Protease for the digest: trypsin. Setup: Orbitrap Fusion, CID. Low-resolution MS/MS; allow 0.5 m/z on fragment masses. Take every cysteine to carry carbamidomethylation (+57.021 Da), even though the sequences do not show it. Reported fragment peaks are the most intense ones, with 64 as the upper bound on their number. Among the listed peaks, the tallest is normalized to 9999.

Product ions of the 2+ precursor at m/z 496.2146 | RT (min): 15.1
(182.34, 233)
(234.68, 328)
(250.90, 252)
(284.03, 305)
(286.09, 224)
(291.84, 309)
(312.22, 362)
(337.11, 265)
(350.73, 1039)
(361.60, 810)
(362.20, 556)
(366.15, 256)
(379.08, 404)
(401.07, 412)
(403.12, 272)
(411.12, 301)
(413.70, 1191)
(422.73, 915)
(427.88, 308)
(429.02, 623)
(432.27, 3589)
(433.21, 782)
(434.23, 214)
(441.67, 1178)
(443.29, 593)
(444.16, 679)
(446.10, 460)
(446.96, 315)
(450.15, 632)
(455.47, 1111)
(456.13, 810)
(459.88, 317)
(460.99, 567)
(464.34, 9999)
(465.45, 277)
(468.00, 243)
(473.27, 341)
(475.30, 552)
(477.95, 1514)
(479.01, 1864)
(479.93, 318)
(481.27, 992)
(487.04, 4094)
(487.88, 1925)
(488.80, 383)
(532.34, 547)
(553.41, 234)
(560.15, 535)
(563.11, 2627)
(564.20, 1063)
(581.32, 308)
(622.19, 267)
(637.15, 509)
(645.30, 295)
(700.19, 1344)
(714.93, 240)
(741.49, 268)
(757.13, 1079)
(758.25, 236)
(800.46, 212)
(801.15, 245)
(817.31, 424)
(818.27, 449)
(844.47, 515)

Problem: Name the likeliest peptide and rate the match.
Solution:
1. M(ox)SGHMGAER (0.99)

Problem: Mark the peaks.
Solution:
432.27,y4
563.11,y5 +M
700.19,y6 +H
350.73,y6²⁺
757.13,y7 +G
422.73,y8²⁺ +S
429.02,b4
560.15,b5 +M
817.31,b8 +GAE
286.09,y2-H2O
413.70,y8-H2O²⁺
411.12,b4-H2O
401.07,a4
487.04,precursor-H2O²⁺
433.21,y4 isotope
564.20,y5 isotope
758.25,y7 isotope

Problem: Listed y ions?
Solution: y4, y5, y6, y7 and y8.

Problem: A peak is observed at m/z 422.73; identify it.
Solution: m/z 422.73 is assigned as y8²⁺, that is, the last 8 residues (SGHMGAER), charge 2+.